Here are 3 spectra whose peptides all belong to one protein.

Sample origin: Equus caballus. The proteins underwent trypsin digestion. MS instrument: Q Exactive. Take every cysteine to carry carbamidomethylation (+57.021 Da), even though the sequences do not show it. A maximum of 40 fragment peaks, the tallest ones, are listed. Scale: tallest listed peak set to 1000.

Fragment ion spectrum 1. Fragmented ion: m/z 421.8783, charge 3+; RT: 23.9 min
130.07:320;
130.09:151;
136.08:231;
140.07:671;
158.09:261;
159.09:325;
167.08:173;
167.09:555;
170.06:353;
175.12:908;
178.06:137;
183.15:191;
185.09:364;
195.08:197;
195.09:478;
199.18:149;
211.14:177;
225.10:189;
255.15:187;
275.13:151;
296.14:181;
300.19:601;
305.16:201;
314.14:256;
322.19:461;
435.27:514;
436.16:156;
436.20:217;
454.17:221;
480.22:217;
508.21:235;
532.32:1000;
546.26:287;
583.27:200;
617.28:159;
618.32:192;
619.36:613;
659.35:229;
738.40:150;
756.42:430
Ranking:
1. [Gln->pyro-Glu]-QTTGHHSPLFR [very high, 99%]
Ion assignments: 175.12 y1 +R; 322.19 y2 +F; 435.27 y3 +L; 532.32 y4 +P; 619.36 y5 +S; 756.42 y6 +H; 314.14 b3 +[Gln->pyro-Glu]-QTT; 508.21 b5 +GH; 158.09 y1-NH3; 305.16 y2-NH3; 738.40 y6-H2O; 195.08 b2-H2O; 185.09 a2; 480.22 a5; 167.09 internal GH-CO; 183.15 internal PL-CO; 195.09 internal GH; 211.14 internal PL; 225.10 internal HS; 275.13 internal HH

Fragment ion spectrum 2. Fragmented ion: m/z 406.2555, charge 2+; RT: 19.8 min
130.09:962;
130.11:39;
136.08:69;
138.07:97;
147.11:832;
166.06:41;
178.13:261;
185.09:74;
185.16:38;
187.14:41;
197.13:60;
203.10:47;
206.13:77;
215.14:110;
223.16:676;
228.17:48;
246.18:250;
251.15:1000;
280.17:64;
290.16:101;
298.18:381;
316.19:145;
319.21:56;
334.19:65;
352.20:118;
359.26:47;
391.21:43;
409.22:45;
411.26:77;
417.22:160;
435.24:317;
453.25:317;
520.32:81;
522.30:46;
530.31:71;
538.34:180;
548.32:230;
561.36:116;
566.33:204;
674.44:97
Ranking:
1. HLTTLVK [very high, 99%]
Ion assignments: 147.11 y1 +K; 246.18 y2 +V; 359.26 y3 +L; 561.36 y5 +TT; 674.44 y6 +L; 251.15 b2 +HL; 352.20 b3 +T; 453.25 b4 +T; 566.33 b5 +L; 130.09 y1-NH3; 228.17 y2-H2O; 334.19 b3-H2O; 435.24 b4-H2O; 548.32 b5-H2O; 223.16 a2; 538.34 a5; 185.09 internal TT-H2O; 187.14 internal LT-CO; 197.13 internal LT-H2O; 203.10 internal TT; 215.14 internal LT; 298.18 internal LTT-H2O; 316.19 internal LTT

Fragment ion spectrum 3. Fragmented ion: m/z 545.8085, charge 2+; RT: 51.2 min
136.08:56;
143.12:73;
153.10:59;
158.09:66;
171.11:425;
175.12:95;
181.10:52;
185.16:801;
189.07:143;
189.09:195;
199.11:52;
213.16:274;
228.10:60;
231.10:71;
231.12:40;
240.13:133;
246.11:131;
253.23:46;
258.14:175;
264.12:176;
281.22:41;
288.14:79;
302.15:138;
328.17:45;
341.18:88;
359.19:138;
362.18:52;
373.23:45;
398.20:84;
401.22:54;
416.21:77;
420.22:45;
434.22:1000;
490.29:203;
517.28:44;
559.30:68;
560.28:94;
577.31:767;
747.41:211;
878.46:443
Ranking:
1. LVMGIPTFGR [very high, 99%]
Ion assignments: 175.12 y1 +R; 577.31 y5; 747.41 y7 +GI; 878.46 y8 +M; 213.16 b2 +LV; 401.22 b4 +MG; 158.09 y1-NH3; 362.18 y3-NH3; 559.30 y5-H2O; 560.28 y5-NH3; 185.16 a2; 373.23 a4; 143.12 internal GI-CO; 171.11 internal GI; 181.10 internal PT-H2O; 189.07 internal MG; 199.11 internal PT; 231.12 internal VM; 288.14 internal VMG; 302.15 internal MGI

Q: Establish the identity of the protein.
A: Chitinase-3-like protein 1 (CHI3L1, A0A3Q2LG11).

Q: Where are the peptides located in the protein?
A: HLTTLVK (153-159), QTTGHHSPLFR (218-228), LVMGIPTFGR (258-267).

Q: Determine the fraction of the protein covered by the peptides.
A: 28 of 387 residues (7%).